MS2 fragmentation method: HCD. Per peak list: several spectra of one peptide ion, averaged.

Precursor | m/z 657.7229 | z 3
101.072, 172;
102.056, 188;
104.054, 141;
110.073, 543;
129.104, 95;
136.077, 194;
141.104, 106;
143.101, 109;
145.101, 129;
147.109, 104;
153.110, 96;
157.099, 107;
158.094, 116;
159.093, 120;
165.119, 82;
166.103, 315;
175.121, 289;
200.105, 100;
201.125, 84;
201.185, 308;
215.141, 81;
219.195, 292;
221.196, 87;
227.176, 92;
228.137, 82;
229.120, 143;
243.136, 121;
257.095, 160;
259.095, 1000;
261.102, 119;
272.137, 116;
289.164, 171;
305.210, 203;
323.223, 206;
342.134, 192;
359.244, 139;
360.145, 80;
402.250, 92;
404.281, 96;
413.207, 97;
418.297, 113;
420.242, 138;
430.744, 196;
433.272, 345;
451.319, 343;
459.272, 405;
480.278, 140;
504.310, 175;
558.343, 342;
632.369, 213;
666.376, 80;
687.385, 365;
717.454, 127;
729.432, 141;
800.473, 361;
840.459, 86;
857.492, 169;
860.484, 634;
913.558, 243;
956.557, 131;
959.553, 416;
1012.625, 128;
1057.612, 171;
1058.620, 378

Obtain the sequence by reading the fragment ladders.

The precursor appears at m/z 657.7229 with charge 3+; its neutral mass is 1970.147 Da.

y series, C-terminal residue first, counted from water plus a proton (19.018):
y1 175.121: +156.103 = R
y ion 289.164: +114.043 = perhaps N, or G + G
y ion 402.250: +113.086 = L/I
y ion 459.272: +57.022 = G
y ion 558.343: +99.071 = V
y ion 687.385: +129.042 = E
y ion 800.473: +113.088 = L/I
y ion 913.558: +113.085 = L/I
y ion 1012.625: +99.067 = V
Final y -> MH+: 958.53 = a gap of unknown composition

Series: b; read from: N-terminus; start: a proton (1.007):
b1 433.272: +432.265 = Q with the terminal +304.21
b2 504.310: +71.038 = A
b3 632.369: +128.059 = Q
b5 860.484: +228.115 = a gap, perhaps D + L/I, or E + V
b6 959.553: +99.069 = V
b7 1058.620: +99.067 = V

These singly charged ions give only part of the sequence: (+304.21)-QAQ[228.115 Da]VVLLEVGL[114.043 Da]R. Any L could be I.

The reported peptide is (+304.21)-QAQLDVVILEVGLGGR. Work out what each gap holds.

Gap 228.115 -> LD (228.111)
Gap 114.043 -> GG (114.043)
Its calculated mass is 1970.147 Da, and the precursor gives 1970.147.

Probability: 99%
Fragment assignments: 860.484 b5+, 959.553 b6+, 459.272 y5+, 1058.620 b7+, 687.385 y7+, 800.473 y8+, 433.272 b1+, 558.343 y6+, 175.121 y1+, 913.558 y9+, 632.369 b3+, 305.210 cleaved tag, 102.056 immonium E, 504.310 b2+, 101.072 immonium Q, 289.164 y3+, 1012.625 y10+, 158.094 y1-NH3+, 272.137 y3-NH3+, 402.250 y4+, 228.137 int. GLG